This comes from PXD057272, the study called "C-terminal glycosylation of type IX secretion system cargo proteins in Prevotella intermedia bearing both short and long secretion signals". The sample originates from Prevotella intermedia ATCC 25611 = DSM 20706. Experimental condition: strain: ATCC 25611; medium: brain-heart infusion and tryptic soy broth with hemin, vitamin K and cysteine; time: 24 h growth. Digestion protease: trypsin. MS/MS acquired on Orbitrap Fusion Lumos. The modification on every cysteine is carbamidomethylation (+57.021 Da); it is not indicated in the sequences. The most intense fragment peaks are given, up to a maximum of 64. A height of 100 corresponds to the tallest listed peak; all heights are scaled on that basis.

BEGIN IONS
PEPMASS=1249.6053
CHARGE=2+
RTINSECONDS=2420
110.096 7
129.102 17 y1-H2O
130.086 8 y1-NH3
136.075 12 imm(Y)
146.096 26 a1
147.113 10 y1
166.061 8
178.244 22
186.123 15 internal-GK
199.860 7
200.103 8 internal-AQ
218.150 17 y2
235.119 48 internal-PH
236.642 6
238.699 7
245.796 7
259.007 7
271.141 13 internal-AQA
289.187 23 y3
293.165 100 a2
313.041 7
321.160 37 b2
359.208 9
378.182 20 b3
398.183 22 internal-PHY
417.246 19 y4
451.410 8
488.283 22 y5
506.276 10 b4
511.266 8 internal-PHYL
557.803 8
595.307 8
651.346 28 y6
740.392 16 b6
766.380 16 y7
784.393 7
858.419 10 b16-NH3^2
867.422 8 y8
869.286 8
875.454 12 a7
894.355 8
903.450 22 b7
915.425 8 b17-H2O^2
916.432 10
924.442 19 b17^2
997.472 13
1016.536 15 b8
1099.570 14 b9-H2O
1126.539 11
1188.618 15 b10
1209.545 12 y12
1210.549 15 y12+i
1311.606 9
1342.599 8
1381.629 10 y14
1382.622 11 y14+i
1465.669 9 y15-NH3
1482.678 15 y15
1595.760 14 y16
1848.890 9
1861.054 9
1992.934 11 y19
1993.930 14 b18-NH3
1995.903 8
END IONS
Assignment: [Delta:H(2)C(2)]-FFGKPHYLTATGGNNTDYAQAAK (90%)
Mods: an acetaldehyde adduct on the N-terminus
Precursor error: -2.6 ppm
From protein: Uncharacterized protein (CTI18_03575, A0A2G8IAC2)
Organism: Prevotella intermedia
Observed mass: 2497.196 Da
Residues whose order the peaks leave open: F1-F2, P5-H6, G12-N15